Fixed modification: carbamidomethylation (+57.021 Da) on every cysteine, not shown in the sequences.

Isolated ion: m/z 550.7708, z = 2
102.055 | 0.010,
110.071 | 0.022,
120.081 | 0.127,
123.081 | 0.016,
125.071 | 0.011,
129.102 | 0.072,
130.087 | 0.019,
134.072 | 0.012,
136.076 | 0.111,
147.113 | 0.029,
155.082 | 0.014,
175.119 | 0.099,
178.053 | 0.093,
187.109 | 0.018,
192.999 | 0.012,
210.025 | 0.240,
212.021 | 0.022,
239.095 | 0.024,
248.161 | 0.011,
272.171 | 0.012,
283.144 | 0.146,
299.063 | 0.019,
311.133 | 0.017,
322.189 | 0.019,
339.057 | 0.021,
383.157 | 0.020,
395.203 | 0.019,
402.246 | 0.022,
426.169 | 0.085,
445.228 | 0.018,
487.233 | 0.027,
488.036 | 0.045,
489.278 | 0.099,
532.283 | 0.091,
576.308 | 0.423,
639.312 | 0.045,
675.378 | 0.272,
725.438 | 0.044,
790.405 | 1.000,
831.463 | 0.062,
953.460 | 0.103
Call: FYDVSSGAVR
Assignment confidence: very strong, 99%
Explained intensity: 70%
Backbone bonds with an ion: 7 of 9
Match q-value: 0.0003
Protein's organism: Chlamydomonas reinhardtii
Stretches of unproven order: G7-V9
Ions assigned: F immonium at 120.081, Y immonium at 136.076, y1 at 175.119, int(VS) at 187.109, a2 at 283.144, y4 at 402.246, b3 at 426.169, y5 at 489.278, y6 at 576.308, y7 at 675.378, y8 at 790.405, y9 at 953.460

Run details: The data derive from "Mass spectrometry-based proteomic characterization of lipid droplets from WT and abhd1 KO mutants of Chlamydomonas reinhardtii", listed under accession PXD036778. The sample originates from Chlamydomonas reinhardtii. Sample details: material: isolated lipid droplets; treatment: nitrogen starvation; genotype: abhd1-2 knockout. Protein cleavage by trypsin. Recorded on Q Exactive HF.